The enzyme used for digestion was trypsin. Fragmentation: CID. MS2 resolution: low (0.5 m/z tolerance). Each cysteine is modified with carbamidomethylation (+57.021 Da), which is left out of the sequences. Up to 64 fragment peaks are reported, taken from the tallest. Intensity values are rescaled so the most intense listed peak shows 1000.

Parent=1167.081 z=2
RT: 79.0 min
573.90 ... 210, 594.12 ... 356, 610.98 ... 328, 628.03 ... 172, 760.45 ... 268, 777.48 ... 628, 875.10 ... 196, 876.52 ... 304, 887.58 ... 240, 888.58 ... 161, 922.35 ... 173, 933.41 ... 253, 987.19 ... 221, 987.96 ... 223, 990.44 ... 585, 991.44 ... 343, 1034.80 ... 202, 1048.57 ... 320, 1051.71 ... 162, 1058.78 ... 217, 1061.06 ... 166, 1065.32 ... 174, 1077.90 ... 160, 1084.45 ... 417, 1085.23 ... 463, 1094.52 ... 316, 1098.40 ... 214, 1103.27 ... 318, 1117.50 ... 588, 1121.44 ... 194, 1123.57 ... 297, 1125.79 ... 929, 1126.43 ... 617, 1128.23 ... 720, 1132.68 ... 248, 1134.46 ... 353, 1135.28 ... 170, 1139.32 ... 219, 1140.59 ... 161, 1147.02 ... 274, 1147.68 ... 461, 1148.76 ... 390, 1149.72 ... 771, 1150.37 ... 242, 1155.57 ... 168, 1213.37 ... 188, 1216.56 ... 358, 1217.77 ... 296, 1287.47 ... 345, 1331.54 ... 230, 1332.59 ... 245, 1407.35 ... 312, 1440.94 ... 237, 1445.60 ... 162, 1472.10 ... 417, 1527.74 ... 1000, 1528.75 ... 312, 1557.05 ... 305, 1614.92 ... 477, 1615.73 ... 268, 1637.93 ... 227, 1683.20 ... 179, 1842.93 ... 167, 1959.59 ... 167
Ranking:
* ASM[Oxidation]GQDLSPVDLINVQQFAQR - confident
Elemental formula: C99H161N29O34S; Monoisotopic mass: 2332.1481 Da; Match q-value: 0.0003; Precursor neutral mass: 2332.147 Da; Order not shown by the fragments: A1-Q5, D6-L7, P9-V10, Q16-R21
Interpreted peaks:
777.48  y6
876.52  y7
990.44  y8
1103.27  y9
1216.56  y10
1331.54  y11
1527.74  y13
1614.92  y14
1842.93  y16
922.35  y16++
1117.50  b11
760.45  y6-NH3
1213.37  b12-NH3
991.44  y8 13C
1528.75  y13 13C
1615.73  y14 13C